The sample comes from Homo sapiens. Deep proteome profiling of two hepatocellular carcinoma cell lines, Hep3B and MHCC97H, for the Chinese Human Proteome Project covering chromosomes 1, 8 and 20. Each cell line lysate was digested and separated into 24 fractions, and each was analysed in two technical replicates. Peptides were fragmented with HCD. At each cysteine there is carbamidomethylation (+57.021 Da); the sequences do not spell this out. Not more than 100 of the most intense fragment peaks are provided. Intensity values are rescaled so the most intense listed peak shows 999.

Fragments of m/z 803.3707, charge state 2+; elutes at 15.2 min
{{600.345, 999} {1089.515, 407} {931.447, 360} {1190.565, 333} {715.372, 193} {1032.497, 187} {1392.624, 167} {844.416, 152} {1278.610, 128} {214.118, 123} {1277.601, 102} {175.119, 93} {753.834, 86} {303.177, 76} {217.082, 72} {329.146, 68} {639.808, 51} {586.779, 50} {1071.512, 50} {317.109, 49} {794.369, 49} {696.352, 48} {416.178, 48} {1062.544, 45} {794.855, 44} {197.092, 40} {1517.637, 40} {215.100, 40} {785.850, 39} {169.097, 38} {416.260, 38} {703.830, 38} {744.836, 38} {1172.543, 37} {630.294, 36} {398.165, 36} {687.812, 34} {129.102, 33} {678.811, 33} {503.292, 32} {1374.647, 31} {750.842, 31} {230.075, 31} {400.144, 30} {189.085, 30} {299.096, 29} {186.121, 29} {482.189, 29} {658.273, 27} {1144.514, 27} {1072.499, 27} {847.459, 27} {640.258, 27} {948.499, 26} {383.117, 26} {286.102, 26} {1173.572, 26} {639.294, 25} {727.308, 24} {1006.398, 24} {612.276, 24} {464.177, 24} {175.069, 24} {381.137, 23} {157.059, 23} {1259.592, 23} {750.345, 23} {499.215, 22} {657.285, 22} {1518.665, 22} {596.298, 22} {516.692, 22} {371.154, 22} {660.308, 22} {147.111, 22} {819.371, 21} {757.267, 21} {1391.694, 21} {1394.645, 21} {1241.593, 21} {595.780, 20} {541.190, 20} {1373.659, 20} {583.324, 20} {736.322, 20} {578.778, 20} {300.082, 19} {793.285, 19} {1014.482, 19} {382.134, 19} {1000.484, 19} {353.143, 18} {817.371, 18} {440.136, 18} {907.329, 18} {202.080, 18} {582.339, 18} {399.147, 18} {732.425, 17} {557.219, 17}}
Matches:
* VNN(deam)STGTSEDPSLQR: secure, 99%
Modifications: deamidation on N3
Elemental formula: C63H104N20O29
Calculated mass: 1604.7278 Da
Bonds covered: 14 of 14
From protein: BAR/IMD domain-containing adapter protein 2-like 1 (BAIAP2L1, Q9UHR4)
Precursor neutral mass: 1604.727 Da
Peak labels: y_1 175.119, a_2 186.121, internal ST 189.085, b_2-NH3 197.092, internal NN(deam)-CO 202.080, b_2 214.118, internal SE 217.082, internal NN(deam) 230.075, internal NN(deam)S-H2O 299.096, y_2 303.177, internal NN(deam)S 317.109, b_3 329.146, b_4-H2O 398.165, b_4-NH3 399.147, b_4 416.178, y_3 416.260, b_5-H2O 499.215, y_4 503.292, b_6-NH3 557.219, y_5-H2O 582.339, y_5-NH3 583.324, y_11-H2O 2+ 586.779, y_11 2+ 595.780, y_5 600.345, y_12-H2O 2+ 630.294, b_7-H2O 657.285, b_7-NH3 658.273, y_13-H2O 2+ 687.812, y_6 715.372, y_14-H2O 2+ 744.836, y_14 2+ 753.834, p-H2O 2+ 794.369, p-NH3 2+ 794.855, y_7 844.416, y_8 931.447, b_10 1006.398, y_9-H2O 1014.482, y_9 1032.497, y_10-H2O 1071.512, y_10-NH3 1072.499, y_10 1089.515, y_11-H2O 1172.543, y_11 1190.565, y_12-H2O 1259.592, y_12 1277.601, y_12 M+1 1278.610, y_13 1392.624